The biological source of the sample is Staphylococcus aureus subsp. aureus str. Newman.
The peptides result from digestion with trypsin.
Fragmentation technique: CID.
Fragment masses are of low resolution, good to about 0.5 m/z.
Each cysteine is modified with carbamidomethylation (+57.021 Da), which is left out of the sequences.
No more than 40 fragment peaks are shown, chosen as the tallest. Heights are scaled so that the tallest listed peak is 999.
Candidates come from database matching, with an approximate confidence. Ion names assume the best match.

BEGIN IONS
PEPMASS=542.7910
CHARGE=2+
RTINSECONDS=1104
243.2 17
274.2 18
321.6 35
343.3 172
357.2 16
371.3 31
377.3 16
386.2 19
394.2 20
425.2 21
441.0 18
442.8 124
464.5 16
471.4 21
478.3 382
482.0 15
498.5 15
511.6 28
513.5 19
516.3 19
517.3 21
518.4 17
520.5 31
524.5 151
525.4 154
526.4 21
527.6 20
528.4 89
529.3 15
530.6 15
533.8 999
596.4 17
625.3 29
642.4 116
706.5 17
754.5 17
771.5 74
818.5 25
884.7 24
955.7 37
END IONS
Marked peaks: {"y3": 343.3, "y4": 471.4, "y5": 528.4, "y6": 642.4, "y7": 771.5, "y8": 884.7, "y8 2+": 442.8, "y9": 955.7, "y9 2+": 478.3, "y6-NH3": 625.3, "b4-H2O": 425.2, "prec-H2O 2+": 533.8}
Plausible peptides:
  EALENGKPAR (confidence 0.99)
PTMs: none | Calculated mass: 1083.5673 Da | Mass error: +0.2 ppm | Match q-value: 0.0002 | Protein match: Ribosome-binding ATPase YchF (ychF, A0A0H3K6X1) | Organism: Staphylococcus aureus | Neutral mass: 1083.567 Da | Residues whose order the peaks leave open: P8-R10